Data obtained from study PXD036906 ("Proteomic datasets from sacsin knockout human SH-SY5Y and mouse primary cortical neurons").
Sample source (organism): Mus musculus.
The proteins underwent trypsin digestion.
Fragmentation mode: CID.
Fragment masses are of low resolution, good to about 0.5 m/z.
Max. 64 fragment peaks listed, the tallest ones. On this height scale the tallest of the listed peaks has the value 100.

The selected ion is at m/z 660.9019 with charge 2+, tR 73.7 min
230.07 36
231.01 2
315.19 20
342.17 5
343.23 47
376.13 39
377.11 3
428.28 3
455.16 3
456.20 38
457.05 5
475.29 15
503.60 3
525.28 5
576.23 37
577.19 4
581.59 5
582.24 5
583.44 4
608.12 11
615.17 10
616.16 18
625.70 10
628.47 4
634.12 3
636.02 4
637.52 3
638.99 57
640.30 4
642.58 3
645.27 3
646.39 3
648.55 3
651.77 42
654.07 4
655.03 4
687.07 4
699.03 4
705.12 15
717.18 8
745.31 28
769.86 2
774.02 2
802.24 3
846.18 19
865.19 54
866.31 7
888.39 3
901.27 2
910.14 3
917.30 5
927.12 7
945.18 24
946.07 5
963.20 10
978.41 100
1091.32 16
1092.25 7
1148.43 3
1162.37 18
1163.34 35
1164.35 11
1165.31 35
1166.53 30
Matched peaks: {"978.41": "y6", "865.19": "y5", "343.23": "b1", "651.77": "precursor-H2O++", "376.13": "y1", "456.20": "b2", "576.23": "y3", "745.31": "b4", "945.18": "b6", "315.19": "a1", "846.18": "b5", "616.16": "b3", "475.29": "y2", "705.12": "y4", "866.31": "y5 isotope", "946.07": "b6 isotope", "457.05": "b2 isotope", "577.19": "y3 isotope", "377.11": "y1 isotope", "428.28": "a2"}
Peptide call: [TMT6plex]-ILC[Carbamidomethyl]ETVK[TMT6plex] [0.99]
Chemical formula: C53[13C]8H107N11[15N]2O16S
Calculated monoisotopic mass: 1319.7889 Da
Error: +0.3 ppm
Explained intensity: 57%
Bonds covered: 6 of 6
Protein: Diacylglycerol kinase eta (Dgkh, D3YXJ0)
Observed mass: 1319.789 Da
Order not fixed by the main ion series: none